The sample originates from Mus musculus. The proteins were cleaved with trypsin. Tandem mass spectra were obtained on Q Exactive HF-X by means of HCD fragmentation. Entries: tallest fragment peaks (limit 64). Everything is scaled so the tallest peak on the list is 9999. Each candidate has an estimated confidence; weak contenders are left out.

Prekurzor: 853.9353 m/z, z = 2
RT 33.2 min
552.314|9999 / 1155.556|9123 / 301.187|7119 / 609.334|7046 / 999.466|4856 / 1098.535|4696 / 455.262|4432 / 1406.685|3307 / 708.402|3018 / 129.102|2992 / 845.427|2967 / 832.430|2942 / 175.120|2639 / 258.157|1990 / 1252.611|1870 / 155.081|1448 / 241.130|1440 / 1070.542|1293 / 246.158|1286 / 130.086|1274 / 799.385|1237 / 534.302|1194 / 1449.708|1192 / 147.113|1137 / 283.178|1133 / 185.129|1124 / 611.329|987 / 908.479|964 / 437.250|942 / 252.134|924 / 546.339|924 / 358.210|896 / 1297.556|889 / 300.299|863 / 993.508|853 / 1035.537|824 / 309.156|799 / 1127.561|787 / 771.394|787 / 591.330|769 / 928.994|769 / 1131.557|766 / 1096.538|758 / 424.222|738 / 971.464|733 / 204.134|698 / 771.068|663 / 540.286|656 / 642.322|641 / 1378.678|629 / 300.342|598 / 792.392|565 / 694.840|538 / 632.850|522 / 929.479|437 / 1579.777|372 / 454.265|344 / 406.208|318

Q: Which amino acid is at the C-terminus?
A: K, lysine.

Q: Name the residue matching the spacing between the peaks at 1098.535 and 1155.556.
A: The two peaks differ by 57.021; this matches glycine (G), residue mass 57.021.

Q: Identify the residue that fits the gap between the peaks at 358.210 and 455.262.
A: Measured gap 97.052 versus residue mass 97.053: a match to proline (P).

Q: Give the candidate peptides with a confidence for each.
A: {"TRGPQAGMAEVGPPGPGK": "secure"}

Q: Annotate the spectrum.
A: 147.11 y1 | 204.13 y2 | 301.19 y3 | 358.21 y4 | 455.26 y5 | 552.31 y6 | 609.33 y7 | 708.40 y8 | 908.48 y10 | 1096.54 y12 | 1449.71 y16 | 258.16 b2 | 540.29 b5 | 611.33 b6 | 799.39 b8 | 999.47 b10 | 1098.54 b11 | 1155.56 b12 | 1252.61 b13 | 1406.69 b15 | 129.10 y1-H2O | 130.09 y1-NH3 | 283.18 y3-H2O | 241.13 b2-NH3 | 694.84 b15-H2O 2+ | 771.39 a8 | 1070.54 a11 | 1127.56 a12 | 845.43 precursor-NH3 2+ | 155.08 internal GP | 252.13 internal GPP | 309.16 internal GPPG | 406.21 internal PPGPG

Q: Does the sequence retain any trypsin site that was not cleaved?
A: After R2; 1 in total.

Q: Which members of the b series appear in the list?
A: b2, b5, b6, b8, b10, b11, b12, b13 and b15.

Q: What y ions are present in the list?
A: y1, y2, y3, y4, y5, y6, y7, y8, y10, y12 and y16.

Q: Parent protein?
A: Zinc finger protein 646 (Zfp646, Q6NV66), residues 1586 to 1603.